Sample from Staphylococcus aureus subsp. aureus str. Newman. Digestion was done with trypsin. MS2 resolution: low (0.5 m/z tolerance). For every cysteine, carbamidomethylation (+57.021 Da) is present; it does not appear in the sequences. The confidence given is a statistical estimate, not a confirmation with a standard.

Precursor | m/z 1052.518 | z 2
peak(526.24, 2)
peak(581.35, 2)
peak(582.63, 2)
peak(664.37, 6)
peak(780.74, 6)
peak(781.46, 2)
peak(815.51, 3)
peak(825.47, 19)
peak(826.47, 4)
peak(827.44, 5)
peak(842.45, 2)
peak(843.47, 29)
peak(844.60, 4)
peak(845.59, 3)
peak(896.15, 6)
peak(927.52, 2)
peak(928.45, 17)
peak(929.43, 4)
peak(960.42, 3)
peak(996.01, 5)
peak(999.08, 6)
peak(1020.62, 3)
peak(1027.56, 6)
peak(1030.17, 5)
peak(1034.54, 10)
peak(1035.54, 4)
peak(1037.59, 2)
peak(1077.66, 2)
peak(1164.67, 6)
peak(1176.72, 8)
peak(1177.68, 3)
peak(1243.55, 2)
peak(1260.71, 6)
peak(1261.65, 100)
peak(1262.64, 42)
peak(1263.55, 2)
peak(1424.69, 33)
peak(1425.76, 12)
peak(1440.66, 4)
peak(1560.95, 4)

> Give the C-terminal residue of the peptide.
Arginine, i.e. R.

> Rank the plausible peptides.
{"IAETEK[Label:13C(6)15N(2)]YPHVTYFMSGGR[Label:13C(6)15N(4)]": "99%"}

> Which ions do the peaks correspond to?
[(526.24, "b5-H2O"), (664.37, "y6"), (815.51, "a7"), (825.47, "b7-H2O"), (827.44, "y7"), (843.47, "b7"), (844.60, "b7 isotope"), (896.15, "y15++"), (928.45, "y8"), (929.43, "y8 isotope"), (996.01, "y17++"), (1027.56, "y9"), (1077.66, "b9"), (1164.67, "y10"), (1176.72, "b10"), (1177.68, "b10 isotope"), (1243.55, "y11-H2O"), (1260.71, "b11-NH3"), (1261.65, "y11"), (1262.64, "y11 isotope"), (1424.69, "y12"), (1425.76, "y12 isotope"), (1440.66, "b12"), (1560.95, "y13")]

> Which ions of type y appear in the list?
y6, y7, y8, y9, y10, y11, y12, y13, y15 and y17.

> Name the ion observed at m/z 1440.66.
Identity of m/z 1440.66: b12 - the first 12 residues (IAETEKYPHVTY), charge 1+.

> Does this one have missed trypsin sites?
No missed sites.